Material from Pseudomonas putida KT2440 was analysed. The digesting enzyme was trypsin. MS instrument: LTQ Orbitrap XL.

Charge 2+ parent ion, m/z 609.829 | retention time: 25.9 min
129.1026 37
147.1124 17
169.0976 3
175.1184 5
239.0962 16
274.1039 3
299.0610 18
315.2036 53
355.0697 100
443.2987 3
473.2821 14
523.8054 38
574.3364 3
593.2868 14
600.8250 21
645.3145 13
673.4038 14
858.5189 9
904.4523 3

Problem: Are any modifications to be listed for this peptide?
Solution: No.

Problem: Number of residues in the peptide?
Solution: Length: 12 residues.

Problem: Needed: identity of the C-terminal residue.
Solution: Lysine [K].

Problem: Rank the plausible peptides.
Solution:
1. GDTSGKVMKPAK: 99%

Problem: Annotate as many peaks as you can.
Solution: 129.1026 y(1)-H2O, 147.1124 y(1), 169.0976 internal PA, 274.1039 b(3), 315.2036 y(3), 443.2987 y(4), 473.2821 y(9)²⁺, 523.8054 y(10)²⁺, 574.3364 y(5), 600.8250 parent-H2O²⁺, 645.3145 b(7), 673.4038 y(6), 858.5189 y(8), 904.4523 b(9)

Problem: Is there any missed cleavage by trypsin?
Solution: Missed cleavages: 1; C-terminal to K6.

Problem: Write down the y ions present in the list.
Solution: y1, y3, y4, y5, y6, y8, y9 and y10.

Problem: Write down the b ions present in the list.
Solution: b3, b7 and b9.

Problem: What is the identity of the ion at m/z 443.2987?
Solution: Peak at m/z 443.2987, assigned y(4): the last 4 residues (KPAK), charge 1+.